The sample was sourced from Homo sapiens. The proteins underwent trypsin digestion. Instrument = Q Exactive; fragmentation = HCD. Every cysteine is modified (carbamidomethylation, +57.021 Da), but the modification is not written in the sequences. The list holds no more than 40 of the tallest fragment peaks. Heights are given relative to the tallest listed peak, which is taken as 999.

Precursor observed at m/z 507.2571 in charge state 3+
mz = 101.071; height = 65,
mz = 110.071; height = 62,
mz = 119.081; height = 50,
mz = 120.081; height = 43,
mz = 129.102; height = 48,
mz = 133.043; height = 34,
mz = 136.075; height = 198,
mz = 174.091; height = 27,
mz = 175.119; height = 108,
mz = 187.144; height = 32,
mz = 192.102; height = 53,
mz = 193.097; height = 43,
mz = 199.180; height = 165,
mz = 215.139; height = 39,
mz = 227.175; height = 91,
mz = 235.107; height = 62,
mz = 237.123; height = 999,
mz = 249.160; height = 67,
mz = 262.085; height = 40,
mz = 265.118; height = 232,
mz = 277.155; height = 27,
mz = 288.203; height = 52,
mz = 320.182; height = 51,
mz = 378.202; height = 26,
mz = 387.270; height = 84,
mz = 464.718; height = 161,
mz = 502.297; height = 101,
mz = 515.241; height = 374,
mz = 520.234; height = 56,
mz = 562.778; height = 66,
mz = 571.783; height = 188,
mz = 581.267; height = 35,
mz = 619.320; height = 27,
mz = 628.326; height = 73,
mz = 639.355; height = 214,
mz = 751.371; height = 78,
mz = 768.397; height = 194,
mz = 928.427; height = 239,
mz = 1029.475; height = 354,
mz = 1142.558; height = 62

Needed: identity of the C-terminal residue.
Residue: arginine (R).

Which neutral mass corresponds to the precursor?
Computed: 1518.749 Da. Method: (m/z − 1.00728) × 3.

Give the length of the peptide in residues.
12 residues in total.

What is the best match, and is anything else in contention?
TYILTCEHDVLR (very high, 99%)

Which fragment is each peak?
y1 +R = 175.119; y2 +L = 288.203; y3 +V = 387.270; y4 +D = 502.297; y5 +H = 639.355; y5²⁺ = 320.182; y6 +E = 768.397; y7 +C = 928.427; y7²⁺ = 464.718; y8 +T = 1029.475; y8²⁺ = 515.241; y9 +L = 1142.558; y9²⁺ = 571.783; y10²⁺ +I = 628.326; b2 +TY = 265.118; b3 +I = 378.202; y6-NH3 = 751.371; y9-H2O²⁺ = 562.778; y10-H2O²⁺ = 619.320; a2 = 237.123; int(LT-CO) = 187.144; int(IL-CO) = 199.180; int(LT) = 215.139; int(IL) = 227.175; int(YI-CO) = 249.160; int(TC) = 262.085; int(YI) = 277.155; imm. H = 110.071; imm. C(cam) = 133.043; imm. Y = 136.075

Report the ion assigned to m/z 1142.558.
At m/z 1142.558 the ion is y9, which denotes the last 9 residues (LTCEHDVLR), charge 1+.